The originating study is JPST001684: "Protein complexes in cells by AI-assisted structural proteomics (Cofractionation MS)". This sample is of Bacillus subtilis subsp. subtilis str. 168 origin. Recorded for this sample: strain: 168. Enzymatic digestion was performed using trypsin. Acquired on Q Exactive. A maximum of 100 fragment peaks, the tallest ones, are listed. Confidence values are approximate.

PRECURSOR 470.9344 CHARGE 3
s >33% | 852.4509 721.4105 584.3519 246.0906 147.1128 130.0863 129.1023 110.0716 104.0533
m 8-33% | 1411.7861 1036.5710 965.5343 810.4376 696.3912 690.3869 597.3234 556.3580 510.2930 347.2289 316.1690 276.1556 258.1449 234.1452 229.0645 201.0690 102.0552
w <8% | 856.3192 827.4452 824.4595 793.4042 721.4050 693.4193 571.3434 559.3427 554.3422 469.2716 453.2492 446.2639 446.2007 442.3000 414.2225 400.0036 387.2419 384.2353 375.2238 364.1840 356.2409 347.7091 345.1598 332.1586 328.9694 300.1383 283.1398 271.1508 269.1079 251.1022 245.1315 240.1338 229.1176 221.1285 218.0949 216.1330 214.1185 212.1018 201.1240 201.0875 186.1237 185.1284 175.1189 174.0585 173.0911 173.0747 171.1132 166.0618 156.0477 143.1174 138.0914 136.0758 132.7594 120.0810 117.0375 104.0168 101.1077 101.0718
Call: RNISIHMLAVEK
Confidence in the match: 99%
Not ruled out: nothing close
Chemical formula: C61H107N19O17S
Theoretical neutral mass: 1409.7813 Da
Precursor error: +0.0 ppm
Intensity explained: 65%
Bond coverage: 9 of 11
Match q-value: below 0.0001
Protein's organism: Bacillus subtilis
Precursor neutral mass: 1409.781 Da
Residues whose order the peaks leave open: R1-N2, S4-I5
Interpreted peaks: Imm-K at 101.11, Imm-E at 102.06, Imm-M at 104.05, Imm-H at 110.07, y1-H2O at 129.10, y1-NH3 at 130.09, internal AV-CO at 143.12, y1 at 147.11, internal AV at 171.11, internal LA at 185.13, internal IS at 201.12, internal VE at 229.12, internal ML at 245.13, y2-H2O at 258.14, internal HM at 269.11, b2 at 271.15, y2 at 276.16, internal MLA at 316.17, a3 at 356.24, y3 at 375.22, b3 at 384.24, y7++ at 414.22, y4 at 446.26, a5 at 556.36, y5 at 559.34, b5 at 584.35, y6 at 690.39, a6 at 693.42, b6 at 721.41, a7 at 824.46, y7 at 827.45, b7 at 852.45, b8 at 965.53, b9 at 1036.57